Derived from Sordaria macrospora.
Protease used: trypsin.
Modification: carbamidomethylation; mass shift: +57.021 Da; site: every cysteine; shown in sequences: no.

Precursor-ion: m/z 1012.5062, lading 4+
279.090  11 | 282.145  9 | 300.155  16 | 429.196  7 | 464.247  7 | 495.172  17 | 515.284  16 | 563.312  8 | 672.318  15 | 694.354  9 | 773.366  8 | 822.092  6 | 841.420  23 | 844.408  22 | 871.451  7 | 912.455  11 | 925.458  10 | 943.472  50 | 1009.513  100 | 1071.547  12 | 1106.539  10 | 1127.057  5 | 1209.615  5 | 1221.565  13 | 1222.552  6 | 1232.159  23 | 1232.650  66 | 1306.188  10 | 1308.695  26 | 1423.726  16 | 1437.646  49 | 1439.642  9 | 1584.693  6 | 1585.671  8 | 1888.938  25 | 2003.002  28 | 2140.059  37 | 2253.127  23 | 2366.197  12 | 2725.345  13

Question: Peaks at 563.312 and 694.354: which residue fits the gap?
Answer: The residue matching the gap of 131.042 is methionine (M), residue mass 131.040.

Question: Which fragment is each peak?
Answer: y4 = 464.247, y5 +V = 563.312, y6 +M = 694.354, y7 +F = 841.420, y8 +A = 912.455, y9 +P = 1009.513, y11 +SL = 1209.615, y12 +V = 1308.695, y13 +D = 1423.726, y17 = 1888.938, y18 +N = 2003.002, y19 +H = 2140.059, y20 +L = 2253.127, y20²⁺ = 1127.057, y21 +I = 2366.197, y22²⁺ +P = 1232.159, y24 +DF = 2725.345, b3 +[Acetyl]-GSL = 300.155, b4 +E = 429.196, b6 +KD = 672.318, b7 +T = 773.366, b8 +A = 844.408, b9 +V = 943.472, b10 +Y = 1106.539, b11 +D = 1221.565, b13 +TD = 1437.646, b14 +F = 1584.693, b3-H2O = 282.145, b9-H2O = 925.458, internal-YDTD = 495.172

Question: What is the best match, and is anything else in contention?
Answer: [Acetyl]-GSLEKDTAVYDTDFPILHNPRPDDVSLPAFMVSTTR
Chance of being right: 99%

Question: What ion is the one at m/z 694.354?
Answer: m/z 694.354 is assigned as y6, that is, the last 6 residues (MVSTTR), charge 1+.

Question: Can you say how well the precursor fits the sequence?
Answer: Computed m/z 1012.5006, giving +5.6 ppm error.